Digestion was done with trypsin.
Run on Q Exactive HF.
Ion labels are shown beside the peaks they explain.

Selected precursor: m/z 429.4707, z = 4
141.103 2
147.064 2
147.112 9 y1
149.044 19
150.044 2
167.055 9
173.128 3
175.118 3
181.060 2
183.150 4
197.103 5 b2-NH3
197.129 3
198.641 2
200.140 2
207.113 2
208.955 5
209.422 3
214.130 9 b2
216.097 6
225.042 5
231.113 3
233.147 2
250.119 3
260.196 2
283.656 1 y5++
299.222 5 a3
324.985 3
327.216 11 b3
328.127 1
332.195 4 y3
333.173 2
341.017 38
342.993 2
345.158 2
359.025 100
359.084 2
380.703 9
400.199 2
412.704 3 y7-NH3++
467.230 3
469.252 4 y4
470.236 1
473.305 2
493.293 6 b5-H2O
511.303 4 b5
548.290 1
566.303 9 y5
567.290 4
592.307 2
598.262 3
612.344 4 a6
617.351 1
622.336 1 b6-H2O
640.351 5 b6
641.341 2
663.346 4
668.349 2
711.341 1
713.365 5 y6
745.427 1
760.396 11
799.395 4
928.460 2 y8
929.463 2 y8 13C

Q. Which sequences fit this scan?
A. GRLPSEFSQFPHGQK (99%)

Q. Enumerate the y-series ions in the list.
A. y1, y3, y4, y5, y6 and y8.

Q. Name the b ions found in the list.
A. b2, b3, b5 and b6.

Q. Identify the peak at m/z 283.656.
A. Ion y5++ is the peak at m/z 283.656: the last 5 residues (PHGQK), charge 2+.